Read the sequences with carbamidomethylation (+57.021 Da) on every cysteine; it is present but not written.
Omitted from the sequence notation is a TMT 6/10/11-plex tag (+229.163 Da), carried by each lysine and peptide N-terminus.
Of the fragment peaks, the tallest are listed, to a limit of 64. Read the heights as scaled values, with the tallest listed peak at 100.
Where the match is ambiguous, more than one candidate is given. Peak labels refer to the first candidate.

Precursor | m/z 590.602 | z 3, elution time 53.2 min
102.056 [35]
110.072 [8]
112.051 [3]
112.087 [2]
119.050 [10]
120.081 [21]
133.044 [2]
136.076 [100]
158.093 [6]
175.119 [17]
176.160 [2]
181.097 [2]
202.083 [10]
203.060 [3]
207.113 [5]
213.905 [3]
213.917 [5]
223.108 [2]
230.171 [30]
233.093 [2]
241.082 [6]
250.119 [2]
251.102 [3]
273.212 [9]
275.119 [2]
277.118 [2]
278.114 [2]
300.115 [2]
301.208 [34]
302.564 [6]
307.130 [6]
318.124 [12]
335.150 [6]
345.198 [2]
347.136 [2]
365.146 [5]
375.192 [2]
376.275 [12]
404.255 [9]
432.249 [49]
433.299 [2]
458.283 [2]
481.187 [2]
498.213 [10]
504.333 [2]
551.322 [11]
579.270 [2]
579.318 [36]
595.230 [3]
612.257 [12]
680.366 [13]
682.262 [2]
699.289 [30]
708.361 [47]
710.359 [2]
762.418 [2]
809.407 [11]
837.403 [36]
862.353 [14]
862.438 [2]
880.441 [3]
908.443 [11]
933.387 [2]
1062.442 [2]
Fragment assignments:
175.119 → y1
335.150 → y2
498.213 → y3
612.257 → y4
699.289 → y5
862.353 → y6
933.387 → y7
1062.442 → y8
301.208 → b1
432.249 → b2
579.318 → b3
708.361 → b4
837.403 → b5
908.443 → b6
158.093 → y1-NH3
318.124 → y2-NH3
481.187 → y3-NH3
595.230 → y4-NH3
682.262 → y5-NH3
273.212 → a1
404.255 → a2
551.322 → a3
680.366 → a4
809.407 → a5
880.441 → a6
202.083 → internal SN
223.108 → internal YS-CO
233.093 → internal YS-H2O
250.119 → internal NY-CO
251.102 → internal YS
277.118 → internal FE
278.114 → internal NY
347.136 → internal YSN-H2O
365.146 → internal YSN
102.056 → E immonium
112.087 → R-NH3 immonium
120.081 → F immonium
133.044 → C(cam) immonium
136.076 → Y immonium
230.171 → intact tag
Call: AMFEEAYSNYCR, confident, 99%
Theoretical neutral mass: 1768.7752 Da
Explained intensity: 87%
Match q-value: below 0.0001
From protein: Atypical kinase COQ8A, mitochondrial (Coq8a, Q60936)

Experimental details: This one is from Mus musculus. Sample details: material: skeletal muscle. Digest: trypsin. For these measurements the instrument was Q Exactive HF.